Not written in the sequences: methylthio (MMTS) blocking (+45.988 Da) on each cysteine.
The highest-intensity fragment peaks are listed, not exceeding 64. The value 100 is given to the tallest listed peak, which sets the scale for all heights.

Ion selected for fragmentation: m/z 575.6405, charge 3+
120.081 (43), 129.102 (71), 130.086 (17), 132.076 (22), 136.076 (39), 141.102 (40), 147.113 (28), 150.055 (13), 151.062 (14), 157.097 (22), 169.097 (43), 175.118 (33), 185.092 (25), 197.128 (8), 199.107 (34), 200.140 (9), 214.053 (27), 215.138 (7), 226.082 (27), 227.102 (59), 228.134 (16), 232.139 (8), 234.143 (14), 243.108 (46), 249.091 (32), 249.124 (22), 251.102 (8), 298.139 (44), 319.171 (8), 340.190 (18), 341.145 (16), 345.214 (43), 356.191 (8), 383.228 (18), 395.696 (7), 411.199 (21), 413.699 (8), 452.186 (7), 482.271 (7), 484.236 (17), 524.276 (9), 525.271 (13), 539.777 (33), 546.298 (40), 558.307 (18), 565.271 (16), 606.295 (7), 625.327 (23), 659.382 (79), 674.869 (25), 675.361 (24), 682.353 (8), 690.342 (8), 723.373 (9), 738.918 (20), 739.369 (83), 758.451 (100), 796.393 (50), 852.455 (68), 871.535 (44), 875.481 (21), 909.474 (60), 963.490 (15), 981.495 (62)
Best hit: TM[+15.9949]KPDQHLVINISGR (high)
PTMs: oxidation on M2
Precursor mass error: -2.5 ppm
Explained intensity: 25%
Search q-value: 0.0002
Protein match: Tryptophan synthase (TRP5, P00931)
Position in protein: 662-676
Neutral mass: 1723.900 Da
Order not fixed by the main ion series: T1-M2, P4-H7, N11-I12
Explained peaks: 175.118: y1; 232.139: y2; 319.171: y3; 546.298: y5; 659.382: y6; 758.451: y7; 871.535: y8; 674.869: y12(2+); 738.918: y13(2+); 249.091: b2; 484.236: b8(2+); 185.092: b2-64; 341.145: int PDQ

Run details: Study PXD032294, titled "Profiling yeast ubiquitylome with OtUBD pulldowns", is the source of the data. The sample analysed here came from Saccharomyces cerevisiae. Proteins were digested with trypsin. Measurements were performed with Q Exactive as the instrument.